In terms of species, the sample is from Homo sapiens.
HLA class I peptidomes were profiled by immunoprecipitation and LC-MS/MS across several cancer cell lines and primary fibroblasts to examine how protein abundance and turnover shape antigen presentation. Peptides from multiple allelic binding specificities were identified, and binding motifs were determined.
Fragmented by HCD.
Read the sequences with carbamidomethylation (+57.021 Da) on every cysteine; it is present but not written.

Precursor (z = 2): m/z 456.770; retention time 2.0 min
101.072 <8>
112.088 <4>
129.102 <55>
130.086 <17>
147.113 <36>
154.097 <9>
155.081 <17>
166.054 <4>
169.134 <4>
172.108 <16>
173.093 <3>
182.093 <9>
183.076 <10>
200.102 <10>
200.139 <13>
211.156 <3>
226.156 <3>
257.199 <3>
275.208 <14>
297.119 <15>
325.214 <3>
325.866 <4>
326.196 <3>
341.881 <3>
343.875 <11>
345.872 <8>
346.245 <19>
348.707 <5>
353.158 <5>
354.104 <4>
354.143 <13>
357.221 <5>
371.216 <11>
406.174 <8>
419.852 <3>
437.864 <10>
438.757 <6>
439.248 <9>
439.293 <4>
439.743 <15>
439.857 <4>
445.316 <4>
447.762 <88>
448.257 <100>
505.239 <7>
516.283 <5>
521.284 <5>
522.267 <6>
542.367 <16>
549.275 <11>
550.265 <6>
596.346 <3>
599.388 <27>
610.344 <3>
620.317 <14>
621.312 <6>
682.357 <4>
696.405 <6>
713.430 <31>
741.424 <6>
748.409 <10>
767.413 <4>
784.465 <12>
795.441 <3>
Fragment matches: a1 = 101.072, y1-H2O = 129.102, y1-NH3 = 130.086, y1 = 147.113, int(GP) = 155.081, a2 = 172.108, b2-H2O = 182.093, b2-NH3 = 183.076, b2 = 200.102, int(AK) = 200.139, y2-H2O = 257.199, y2 = 275.208, b3-NH3 = 297.119, y3 = 346.245, y7-NH3^2+ = 348.707, b4-H2O = 353.158, b4-NH3 = 354.143, y7^2+ = 357.221, y4 = 445.316, parent-H2O^2+ = 447.762, parent-NH3^2+ = 448.257, y5 = 542.367, b6-H2O = 549.275, b6-NH3 = 550.265, y6 = 599.388, b7-H2O = 620.317, y7-NH3 = 696.405, y7 = 713.430, b8-H2O = 748.409, y8 = 784.465
Candidate sequences:
1) QANGPVAKK	99%
Modifications: none | Molecular formula: C39H69N13O12 | Theoretical neutral mass: 911.5189 Da | Protein: Nucleolar and coiled-body phosphoprotein 1 (NOLC1, Q14978) | Residues: 69-77 | Neutral mass: 911.525 Da